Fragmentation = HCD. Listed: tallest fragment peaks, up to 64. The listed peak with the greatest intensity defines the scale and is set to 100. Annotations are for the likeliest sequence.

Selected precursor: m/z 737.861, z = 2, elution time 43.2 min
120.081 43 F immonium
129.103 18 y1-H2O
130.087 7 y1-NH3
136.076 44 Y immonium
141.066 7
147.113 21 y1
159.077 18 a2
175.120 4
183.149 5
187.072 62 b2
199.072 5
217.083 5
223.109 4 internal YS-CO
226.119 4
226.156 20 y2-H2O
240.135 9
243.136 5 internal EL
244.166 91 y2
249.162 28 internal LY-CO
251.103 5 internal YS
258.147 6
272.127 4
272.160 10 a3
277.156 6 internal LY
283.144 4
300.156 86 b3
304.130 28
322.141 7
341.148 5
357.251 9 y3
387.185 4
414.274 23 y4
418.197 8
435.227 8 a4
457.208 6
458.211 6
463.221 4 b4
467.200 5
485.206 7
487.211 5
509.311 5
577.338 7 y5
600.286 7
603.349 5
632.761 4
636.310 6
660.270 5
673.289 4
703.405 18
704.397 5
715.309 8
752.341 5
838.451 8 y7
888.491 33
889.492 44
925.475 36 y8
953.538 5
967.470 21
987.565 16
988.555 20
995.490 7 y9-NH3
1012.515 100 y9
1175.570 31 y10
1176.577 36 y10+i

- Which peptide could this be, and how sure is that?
  GELYSSNFYGLPK
Est. probability: 0.90

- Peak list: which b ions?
  b2, b3 and b4.

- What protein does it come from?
  Toll-like receptor 5 (TLR5, O60602), residues 349 to 361.

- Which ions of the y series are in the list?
  y1, y2, y3, y4, y5, y7, y8, y9 and y10.